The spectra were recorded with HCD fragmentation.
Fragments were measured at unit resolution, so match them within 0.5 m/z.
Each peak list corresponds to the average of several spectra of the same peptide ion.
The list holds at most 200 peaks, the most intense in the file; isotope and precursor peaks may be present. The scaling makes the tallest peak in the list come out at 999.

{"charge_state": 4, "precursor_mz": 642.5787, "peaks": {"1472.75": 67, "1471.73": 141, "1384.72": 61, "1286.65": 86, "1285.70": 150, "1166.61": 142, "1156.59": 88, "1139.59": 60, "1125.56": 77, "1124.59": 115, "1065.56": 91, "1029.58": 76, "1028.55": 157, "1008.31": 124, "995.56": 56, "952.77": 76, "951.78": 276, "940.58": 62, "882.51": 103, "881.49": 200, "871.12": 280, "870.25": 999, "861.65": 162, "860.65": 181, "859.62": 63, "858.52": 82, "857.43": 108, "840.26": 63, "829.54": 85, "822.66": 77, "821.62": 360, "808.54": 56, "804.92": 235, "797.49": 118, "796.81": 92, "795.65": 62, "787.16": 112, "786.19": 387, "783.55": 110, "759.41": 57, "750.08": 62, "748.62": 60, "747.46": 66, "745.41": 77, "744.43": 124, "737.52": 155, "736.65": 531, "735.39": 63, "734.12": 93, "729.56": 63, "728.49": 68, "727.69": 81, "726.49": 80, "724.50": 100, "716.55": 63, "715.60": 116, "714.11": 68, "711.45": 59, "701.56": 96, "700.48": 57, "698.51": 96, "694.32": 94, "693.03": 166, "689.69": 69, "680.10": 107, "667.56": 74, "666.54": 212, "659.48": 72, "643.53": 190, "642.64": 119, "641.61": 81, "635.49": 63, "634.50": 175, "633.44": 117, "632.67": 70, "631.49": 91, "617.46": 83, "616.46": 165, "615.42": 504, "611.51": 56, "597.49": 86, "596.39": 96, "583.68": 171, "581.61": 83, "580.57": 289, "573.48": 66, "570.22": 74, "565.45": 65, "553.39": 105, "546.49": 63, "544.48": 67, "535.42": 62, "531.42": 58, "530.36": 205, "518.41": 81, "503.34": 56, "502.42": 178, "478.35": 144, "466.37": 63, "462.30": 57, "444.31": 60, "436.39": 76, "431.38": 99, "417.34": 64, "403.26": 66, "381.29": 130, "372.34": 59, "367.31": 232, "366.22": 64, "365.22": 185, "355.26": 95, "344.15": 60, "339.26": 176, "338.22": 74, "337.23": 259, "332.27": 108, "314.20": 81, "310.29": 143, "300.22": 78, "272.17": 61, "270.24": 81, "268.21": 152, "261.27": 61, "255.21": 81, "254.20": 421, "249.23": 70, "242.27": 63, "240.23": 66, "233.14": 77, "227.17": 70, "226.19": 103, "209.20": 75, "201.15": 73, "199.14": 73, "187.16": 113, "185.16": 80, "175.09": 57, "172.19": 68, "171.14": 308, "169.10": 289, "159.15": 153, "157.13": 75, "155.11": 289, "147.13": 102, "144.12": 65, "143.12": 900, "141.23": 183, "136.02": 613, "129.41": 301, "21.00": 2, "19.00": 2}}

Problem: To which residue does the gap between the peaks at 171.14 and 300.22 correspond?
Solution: With a residue mass of 129.04, glutamate (E) matches the gap of 129.08.

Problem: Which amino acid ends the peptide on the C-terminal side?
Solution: K (lysine).

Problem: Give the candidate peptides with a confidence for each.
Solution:
1) GIEPGVLYPAVSVEQFHEPHAYK, confident, 99%

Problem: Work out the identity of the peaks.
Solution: immonium Y 136.02; a2 143.12; y1 147.13; b2 171.14; a3 272.17; b3 300.22; y2 310.29; y3 381.29; y4 518.41; b6-18 535.42; b6 553.39; y15^3 580.57; y5 615.42; y5 isotope 616.46; b7 666.54; b7 isotope 667.56; y11^2 693.03; y6-18 726.49; y12^2 736.65; y6 744.43; y6 isotope 745.41; y13^2 786.19; y14^2 821.62; b8 829.54; y15^2 870.25; y7 881.49; y7 isotope 882.51; y16^2 951.78; y17^2 1008.31; y8 1028.55; y8 isotope 1029.58; y9-17 1139.59; y9 1156.59; y10 1285.70; y10 isotope 1286.65; y11 1384.72; y12 1471.73; y12 isotope 1472.75

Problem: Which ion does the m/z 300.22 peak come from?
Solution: m/z 300.22: b3, the first 3 residues (GIE), charge 1+.

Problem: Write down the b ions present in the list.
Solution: b2, b3, b6, b7 and b8.